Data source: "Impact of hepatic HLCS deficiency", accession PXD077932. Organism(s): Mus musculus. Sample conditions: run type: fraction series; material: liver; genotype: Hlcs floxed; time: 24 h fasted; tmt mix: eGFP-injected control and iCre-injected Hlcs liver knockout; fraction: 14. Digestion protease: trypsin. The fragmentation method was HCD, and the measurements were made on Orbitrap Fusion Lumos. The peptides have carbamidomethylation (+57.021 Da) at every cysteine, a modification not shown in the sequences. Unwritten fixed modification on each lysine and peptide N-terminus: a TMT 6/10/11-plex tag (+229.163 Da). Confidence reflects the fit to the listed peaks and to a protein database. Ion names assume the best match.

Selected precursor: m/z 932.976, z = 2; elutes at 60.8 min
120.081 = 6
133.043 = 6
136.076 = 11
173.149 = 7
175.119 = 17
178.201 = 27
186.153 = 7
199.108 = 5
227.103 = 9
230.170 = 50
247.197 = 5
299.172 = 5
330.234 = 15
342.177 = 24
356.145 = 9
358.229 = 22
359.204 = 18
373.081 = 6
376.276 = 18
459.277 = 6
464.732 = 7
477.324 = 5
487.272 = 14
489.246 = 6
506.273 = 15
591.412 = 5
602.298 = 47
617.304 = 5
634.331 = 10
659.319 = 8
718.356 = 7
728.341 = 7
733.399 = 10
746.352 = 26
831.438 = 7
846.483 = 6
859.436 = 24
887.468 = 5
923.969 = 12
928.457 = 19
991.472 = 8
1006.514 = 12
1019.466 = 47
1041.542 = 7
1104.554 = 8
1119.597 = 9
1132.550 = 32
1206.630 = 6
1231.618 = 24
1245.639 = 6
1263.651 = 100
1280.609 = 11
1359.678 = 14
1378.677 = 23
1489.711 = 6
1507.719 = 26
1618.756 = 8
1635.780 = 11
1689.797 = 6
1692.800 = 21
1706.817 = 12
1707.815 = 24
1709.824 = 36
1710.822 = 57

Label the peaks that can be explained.
175.119 y1 | 359.204 y3 | 506.273 y4 | 634.331 y5 | 733.399 y6 | 846.483 y7 | 1006.514 y8 | 1119.597 y9 | 1206.630 y10 | 1263.651 y11 | 1378.677 y12 | 1507.719 y13 | 358.229 b1 | 487.272 b2 | 602.298 b3 | 659.319 b4 | 746.352 b5 | 859.436 b6 | 1019.466 b7 | 1132.550 b8 | 1231.618 b9 | 1359.678 b10 | 342.177 y3-NH3 | 489.246 y4-NH3 | 617.304 y5-NH3 | 1245.639 y11-H2O | 728.341 b5-H2O | 1489.711 b11-NH3 | 330.234 a1 | 459.277 a2 | 718.356 a5 | 831.438 a6 | 991.472 a7 | 1104.554 a8 | 923.969 parent-H2O^2+ | 120.081 immonium F | 133.043 immonium C(cam) | 230.170 whole tag

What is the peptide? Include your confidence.
QEDGSLCLVQFPSR (very strong, 99%)

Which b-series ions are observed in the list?
b1, b2, b3, b4, b5, b6, b7, b8, b9 and b10.

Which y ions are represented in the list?
y1, y3, y4, y5, y6, y7, y8, y9, y10, y11, y12 and y13.